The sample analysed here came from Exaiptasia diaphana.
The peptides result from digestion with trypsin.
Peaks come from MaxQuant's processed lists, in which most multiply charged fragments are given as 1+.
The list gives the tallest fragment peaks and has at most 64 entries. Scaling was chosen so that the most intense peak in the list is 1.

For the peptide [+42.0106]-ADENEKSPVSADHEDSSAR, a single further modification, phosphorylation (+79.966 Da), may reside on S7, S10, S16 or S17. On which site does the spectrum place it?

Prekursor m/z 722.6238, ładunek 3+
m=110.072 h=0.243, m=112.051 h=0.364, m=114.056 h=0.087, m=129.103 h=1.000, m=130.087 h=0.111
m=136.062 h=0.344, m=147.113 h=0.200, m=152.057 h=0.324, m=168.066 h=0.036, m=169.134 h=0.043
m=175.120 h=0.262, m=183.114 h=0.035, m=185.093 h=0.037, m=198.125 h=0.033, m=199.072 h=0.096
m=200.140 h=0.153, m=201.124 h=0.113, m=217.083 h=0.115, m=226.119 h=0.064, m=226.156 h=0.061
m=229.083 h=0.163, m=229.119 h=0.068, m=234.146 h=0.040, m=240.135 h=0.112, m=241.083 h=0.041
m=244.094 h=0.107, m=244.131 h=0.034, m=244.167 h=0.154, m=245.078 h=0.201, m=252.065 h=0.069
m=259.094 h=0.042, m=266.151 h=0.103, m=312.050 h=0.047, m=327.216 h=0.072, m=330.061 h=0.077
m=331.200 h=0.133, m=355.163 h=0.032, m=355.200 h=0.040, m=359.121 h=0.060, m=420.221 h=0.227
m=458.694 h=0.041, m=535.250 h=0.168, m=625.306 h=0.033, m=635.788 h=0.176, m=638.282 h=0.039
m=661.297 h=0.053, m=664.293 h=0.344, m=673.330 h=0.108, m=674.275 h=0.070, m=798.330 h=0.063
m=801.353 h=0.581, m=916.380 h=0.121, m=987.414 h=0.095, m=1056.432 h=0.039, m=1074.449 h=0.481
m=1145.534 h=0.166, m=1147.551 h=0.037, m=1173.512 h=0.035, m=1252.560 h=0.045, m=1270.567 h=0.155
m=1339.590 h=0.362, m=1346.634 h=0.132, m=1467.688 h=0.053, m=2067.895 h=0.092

The residue carrying it is S7: [+42.0106]-ADENEKS[+79.9663]PVSADHEDSSAR. Evidence: y_12(2+) at 635.788, y_10 at 1074.449 and y_12 at 1270.567. Fits S7. Does not fit S10. The modification must be on S7, not on S16, to fit y_6 at 664.293, y_7 at 801.353 and y_10 at 1074.449. Modification at S7 explains y_6 at 664.293, y_7 at 801.353 and y_10 at 1074.449; modification at S17 does not.

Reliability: high
Interpreted peaks: 110.07 is H immonium; 114.06 is b_1; 175.12 is y_1; 217.08 is internal DE-CO; 229.08 is b_2; 244.09 is internal EN; 245.08 is internal DE; 355.20 is internal PVSA; 359.12 is internal DEN; 420.22 is y_4; 458.69 is y_8(2+); 535.25 is y_5; 635.79 is y_12(2+); 664.29 is y_6; 798.33 is b_7-H3PO4; 801.35 is y_7; 916.38 is y_8; 987.41 is y_9; 1056.43 is y_10-H2O; 1074.45 is y_10; 1173.51 is y_11; 1252.56 is y_12-H2O; 1270.57 is y_12; 1339.59 is y_13-H3PO4; 1467.69 is y_14-H3PO4